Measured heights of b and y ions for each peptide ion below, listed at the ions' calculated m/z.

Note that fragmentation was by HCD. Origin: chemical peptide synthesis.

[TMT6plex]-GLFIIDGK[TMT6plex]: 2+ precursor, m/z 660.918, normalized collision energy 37
<pre>
- 287.192	10 = b1
- 376.276	4 = y1
- 400.276	18 = b2
- 433.297	50 = y2
- 547.344	26 = b3
- 548.324	16 = y3
- 660.428	41 = b4
- 661.408	100 = y4
- 773.512	9 = b5
- 774.492	12 = y5
- 888.539	30 = b6
- 921.561	11 = y6
- 945.561	2 = b7
- 1034.645	3 = y7
</pre>

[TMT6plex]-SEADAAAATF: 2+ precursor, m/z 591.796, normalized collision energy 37
<pre>
- 166.086	19 = y1
- 267.134	15 = y2
- 317.202	3 = b1
- 446.245	9 = b2
- 517.282	7 = b3
- 632.309	74 = b4
- 703.346	99 = b5
- 774.383	100 = b6
- 845.420	47 = b7
- 916.457	12 = b8
</pre>

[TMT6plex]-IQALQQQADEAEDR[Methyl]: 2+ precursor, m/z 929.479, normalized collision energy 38
<pre>
- 189.135	100 = y1
- 304.162	45 = y2
- 343.254	69 = b1
- 433.204	5 = y3
- 471.313	84 = b2
- 504.241	33 = y4
- 542.350	69 = b3
- 633.284	68 = y5
- 655.434	53 = b4
- 748.311	9 = y6
- 783.493	40 = b5
- 819.348	12 = y7
- 911.551	20 = b6
- 947.406	10 = y8
- 1039.610	11 = b7
- 1075.465	11 = y9
- 1110.647	7 = b8
- 1203.524	15 = y10
- 1225.674	15 = b9
- 1316.608	14 = y11
- 1354.716	6 = b10
- 1387.645	21 = y12
- 1425.754	3 = b11
- 1515.703	22 = y13
- 1554.796	3 = b12
- 1669.823	4 = b13
</pre>

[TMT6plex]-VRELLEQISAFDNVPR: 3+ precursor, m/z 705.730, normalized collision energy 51
<pre>
- 175.119	53 = y1
- 186.124	18 = y3^2
- 243.174	31 = b2^2
- 272.172	71 = y2
- 307.695	42 = b3^2
- 329.239	28 = b1
- 364.237	18 = b4^2
- 371.240	12 = y3
- 420.779	18 = b5^2
- 485.283	100 = y4
- 549.329	45 = b7^2
- 600.310	12 = y5
- 605.871	7 = b8^2
- 614.382	13 = b3
- 649.388	6 = b9^2
- 727.466	13 = b4
- 747.378	8 = y6
- 818.416	7 = y7
- 840.550	10 = b5
- 905.448	16 = y8
- 969.593	29 = b6
- 1018.532	3 = y9
- 1097.652	11 = b7
</pre>

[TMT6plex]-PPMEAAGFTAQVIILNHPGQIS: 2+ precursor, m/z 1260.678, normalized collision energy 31
<pre>
- 110.071	29 = imm H
- 501.267	100 = y5
- 555.316	9 = b3
- 638.326	52 = y6
- 684.359	34 = b4
- 752.369	37 = y7
- 755.396	20 = b5
- 826.433	29 = b6
- 865.453	34 = y8
- 883.455	13 = b7
- 978.537	16 = y9
- 1010.548	74 = b17^2
- 1030.523	29 = b8
- 1087.585	10 = b19^2
- 1091.621	10 = y10
- 1131.571	14 = b9
- 1151.614	45 = b20^2
- 1202.608	16 = b10
- 1208.156	53 = b21^2
- 1330.666	15 = b11
- 1429.735	19 = b12
- 1542.819	12 = b13
- 1655.903	10 = b14
</pre>

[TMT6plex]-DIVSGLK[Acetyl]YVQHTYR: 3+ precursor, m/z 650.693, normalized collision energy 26
<pre>
- 175.119	14 = y1
- 288.648	27 = y4^2
- 338.182	18 = y2
- 352.677	8 = y5^2
- 402.212	21 = y6^2
- 439.230	34 = y3
- 458.281	6 = b2
- 483.743	41 = y7^2
- 492.800	81 = b7^2
- 557.350	19 = b3
- 568.796	36 = y8^2
- 574.332	25 = b8^2
- 576.289	55 = y4
- 623.866	8 = b9^2
- 625.338	12 = y9^2
- 644.382	18 = b4
- 653.849	10 = y10^2
- 697.365	15 = y11^2
- 701.403	44 = b5
- 704.347	84 = y5
- 756.425	22 = b11^2
- 803.416	76 = y6
- 806.948	12 = b12^2
- 814.487	61 = b6
- 888.480	12 = b13^2
- 966.479	100 = y7
- 984.593	52 = b7
- 1136.585	22 = y8
- 1147.656	16 = b8
- 1246.724	10 = b9
</pre>

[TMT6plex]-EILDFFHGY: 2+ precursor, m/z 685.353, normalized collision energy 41
<pre>
- 182.081	1 = y1
- 359.213	16 = b1
- 376.162	10 = y3
- 472.297	16 = b2
- 585.381	10 = b3
- 700.408	100 = b4
- 847.476	31 = b5
- 994.545	8 = b6
</pre>

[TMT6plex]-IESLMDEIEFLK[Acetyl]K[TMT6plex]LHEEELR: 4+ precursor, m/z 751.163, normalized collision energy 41
<pre>
- 175.119	28 = y1
- 288.203	42 = y2
- 343.254	17 = b1
- 406.698	6 = y6^2
- 417.246	11 = y3
- 472.297	37 = b2
- 484.951	3 = y9^3
- 522.645	2 = y10^3
- 546.288	18 = y4
- 559.329	83 = b3
- 571.668	3 = y11^3
- 641.869	23 = y8^2
- 652.377	4 = y13^3
- 672.413	100 = b4
- 675.331	23 = y5
- 726.922	26 = y9^2
- 783.464	27 = y10^2
- 803.453	27 = b5
- 812.390	30 = y6
- 856.998	32 = y11^2
- 918.480	73 = b6
- 921.520	33 = y12^2
- 925.474	15 = y7
- 978.062	10 = y13^2
- 1042.583	5 = y14^2
- 1047.523	60 = b7
- 1095.628	2 = b14^2
- 1100.097	3 = y15^2
- 1160.607	5 = b8
- 1282.732	4 = y8
- 1289.650	6 = b9
- 1452.837	3 = y9
</pre>

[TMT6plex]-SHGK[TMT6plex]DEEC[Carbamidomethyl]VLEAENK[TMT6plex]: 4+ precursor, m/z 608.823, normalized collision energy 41
<pre>
- 227.634	6 = b2^2
- 256.145	3 = b3^2
- 290.185	4 = b4^3
- 317.202	8 = b1
- 328.527	42 = b5^3
- 345.703	1 = y4^2
- 371.542	38 = b6^3
- 376.276	46 = y1
- 414.556	46 = b7^3
- 434.774	11 = b4^2
- 454.261	8 = b2
- 467.899	52 = b8^3
- 490.319	68 = y2
- 492.287	52 = b5^2
- 500.922	3 = b9^3
- 511.283	1 = b3
- 556.809	29 = b6^2
- 619.361	43 = y3
- 621.330	80 = b7^2
- 690.398	39 = y4
- 701.345	100 = b8^2
- 750.880	34 = b9^2
- 807.422	11 = b10^2
- 819.441	26 = y5
- 871.943	6 = b11^2
- 932.525	8 = y6
- 983.567	2 = b5
- 1241.653	1 = b7
</pre>

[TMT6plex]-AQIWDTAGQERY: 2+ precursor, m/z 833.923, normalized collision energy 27
<pre>
- 182.081	1 = y1
- 301.207	20 = b1
- 338.182	11 = y2
- 429.266	28 = b2
- 467.225	3 = y3
- 542.350	28 = b3
- 652.305	4 = y5
- 723.342	6 = y6
- 728.429	13 = b4
- 743.386	20 = b11^2
- 824.390	100 = y7
- 843.456	90 = b5
- 939.417	14 = y8
- 944.504	10 = b6
- 1015.541	13 = b7
- 1072.562	7 = b8
- 1125.496	27 = y9
- 1200.621	6 = b9
- 1238.580	16 = y10
- 1329.664	10 = b10
- 1366.639	14 = y11
</pre>

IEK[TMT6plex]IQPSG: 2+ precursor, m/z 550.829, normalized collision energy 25
<pre>
- 163.071	4 = y2
- 243.134	4 = b2
- 260.124	100 = y3
- 357.242	4 = b4^2
- 388.183	5 = y4
- 421.271	19 = b5^2
- 469.797	5 = b6^2
- 513.313	6 = b7^2
- 600.392	12 = b3
- 713.476	18 = b4
- 841.534	93 = b5
- 858.525	3 = y6
</pre>

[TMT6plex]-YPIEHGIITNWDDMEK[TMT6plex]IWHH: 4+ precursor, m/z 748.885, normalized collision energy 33
<pre>
- 156.077	76 = y1
- 293.136	11 = y2
- 393.234	11 = b1
- 435.240	44 = b5^2
- 463.750	100 = b6^2
- 475.282	2 = y5^2
- 479.215	7 = y3
- 520.292	35 = b7^2
- 539.803	2 = y6^2
- 576.834	18 = b8^2
- 592.299	3 = y4
- 603.370	12 = b3
- 605.324	9 = y7^2
- 627.358	6 = b9^2
- 662.837	6 = y8^2
- 684.380	9 = b10^2
- 720.351	6 = y9^2
- 732.413	48 = b4
- 754.376	10 = y16^3
- 777.419	3 = b11^2
- 801.080	12 = b16^3
- 813.390	6 = y10^2
- 834.933	6 = b12^2
- 838.775	14 = b17^3
- 869.472	4 = b5
- 870.412	8 = y11^2
- 892.446	7 = b13^2
- 920.936	18 = y12^2
- 946.488	6 = b19^3
- 977.478	18 = y13^2
- 1034.020	3 = y14^2
- 1062.530	12 = y15^2
- 1257.659	2 = b17^2
</pre>